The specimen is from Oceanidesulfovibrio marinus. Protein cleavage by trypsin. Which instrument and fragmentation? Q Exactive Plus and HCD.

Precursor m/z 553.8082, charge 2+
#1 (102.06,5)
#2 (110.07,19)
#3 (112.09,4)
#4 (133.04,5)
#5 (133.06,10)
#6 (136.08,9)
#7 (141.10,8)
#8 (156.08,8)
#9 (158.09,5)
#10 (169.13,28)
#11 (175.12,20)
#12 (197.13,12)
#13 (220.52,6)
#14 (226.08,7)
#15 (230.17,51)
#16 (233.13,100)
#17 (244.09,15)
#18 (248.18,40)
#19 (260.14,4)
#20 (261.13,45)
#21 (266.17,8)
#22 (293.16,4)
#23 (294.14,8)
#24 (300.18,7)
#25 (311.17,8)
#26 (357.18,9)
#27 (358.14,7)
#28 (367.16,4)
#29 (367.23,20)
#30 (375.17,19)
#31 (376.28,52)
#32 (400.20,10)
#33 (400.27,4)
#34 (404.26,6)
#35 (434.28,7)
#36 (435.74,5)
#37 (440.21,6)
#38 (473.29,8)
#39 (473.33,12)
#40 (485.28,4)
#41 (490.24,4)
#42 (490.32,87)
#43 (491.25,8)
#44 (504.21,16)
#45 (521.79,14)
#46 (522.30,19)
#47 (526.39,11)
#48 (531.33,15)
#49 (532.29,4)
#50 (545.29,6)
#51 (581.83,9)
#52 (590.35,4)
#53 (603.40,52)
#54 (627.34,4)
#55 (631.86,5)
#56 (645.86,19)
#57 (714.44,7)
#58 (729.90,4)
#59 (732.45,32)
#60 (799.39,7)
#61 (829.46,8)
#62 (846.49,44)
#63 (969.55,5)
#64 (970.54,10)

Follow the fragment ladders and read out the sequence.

The precursor, m/z 553.8082 with charge state 2+, has neutral mass 1105.602 Da.

From a start of water plus a proton (19.018), the y ions read from the C-terminal end:
y1 376.28: +357.26 = K(+229.16)
y2 490.32: +114.04 = N
y3 603.40: +113.08 = L/I
y4 732.45: +129.05 = E
y5 846.49: +114.04 = N
Final y -> MH+: 260.12 = a gap that could be L/I + M(+15.99), or P + Y

From a start of one proton (1.007), the b ions read from the N-terminal end:
b2 261.13: +260.12 = a gap that could be L/I + M(+15.99), or P + Y
b3 375.17: +114.04 = N
b4 504.21: +129.04 = E
From the final b ion to the full peptide (MH+, water subtracted): 584.39 = a gap that this step does not resolve

So far the sequence reads <260.12>NELNK(+229.16), with masses in place of the unread parts. Any L could be I.

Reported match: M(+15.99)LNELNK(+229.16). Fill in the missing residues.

260.12: M(+15.99)L, 260.119 by calculation
Whole peptide: calculated 1105.600 Da, measured 1105.602.

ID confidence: very strong, 99%
Assigned peaks: 102.06 [immonium E], 197.13 [b(2)-CH4SO], 226.08 [int(NE-H2O)], 230.17 [whole tag], 233.13 [a(2)], 244.09 [int(NE)], 261.13 [b(2)], 311.17 [b(3)-CH4SO], 357.18 [int(LNE)], 358.14 [b(3)-NH3], 375.17 [b(3)], 376.28 [y(1)], 440.21 [b(4)-CH4SO], 473.29 [y(2)-NH3], 490.32 [y(2)], 504.21 [b(4)], 545.29 [parent-NH3^2], 603.40 [y(3)], 714.44 [y(4)-H2O], 732.45 [y(4)], 829.46 [y(5)-NH3], 846.49 [y(5)]